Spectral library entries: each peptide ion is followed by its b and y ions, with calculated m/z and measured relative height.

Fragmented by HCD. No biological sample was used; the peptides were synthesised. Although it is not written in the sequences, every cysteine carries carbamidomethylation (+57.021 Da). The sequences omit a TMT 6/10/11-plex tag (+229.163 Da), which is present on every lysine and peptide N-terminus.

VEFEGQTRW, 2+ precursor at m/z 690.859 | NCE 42
205.097/11 y1
329.239/51 b1
361.198/14 y2
458.281/100 b2
588.814/8 b8(2+)
590.305/11 y4
605.350/66 b3
647.326/48 y5
734.392/65 b4
776.369/7 y6
791.414/42 b5
919.472/28 b6
923.437/24 y7
1020.520/24 b7
1052.480/15 y8

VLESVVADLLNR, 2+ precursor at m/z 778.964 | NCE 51
175.119/89 y1
289.162/16 y2
329.239/100 b1
351.201/1 y6(2+)
402.246/10 y3
442.323/44 b2
515.330/60 y4
571.365/64 b3
658.397/76 b4
701.394/2 y6
757.466/32 b5
800.462/1 y7
856.534/7 b6
927.571/2 b7
986.563/2 y9
1042.598/7 b8

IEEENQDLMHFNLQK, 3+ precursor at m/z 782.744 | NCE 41
343.254/43 b1
376.276/62 y1
472.297/47 b2
504.334/50 y2
508.298/5 y6(2+)
601.339/49 b3
617.418/32 y3
730.382/54 b4
734.851/3 b10(2+)
844.425/31 b5
865.406/1 b12(2+)
878.530/40 y5
972.484/10 b6
1015.589/11 y6
1087.510/100 b7
1146.629/2 y7
1200.595/26 b8
1331.635/11 b9

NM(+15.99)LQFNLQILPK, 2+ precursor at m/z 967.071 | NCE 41
344.213/24 b1
376.276/24 y1
473.328/100 y2
491.249/10 b2
586.413/17 y3
604.333/7 b3
699.497/4 y4
732.391/11 b4
827.555/2 y5
879.460/4 b5
940.639/1 y6
993.503/7 b6
1054.682/1 y7
1106.587/3 b7
1234.645/2 b8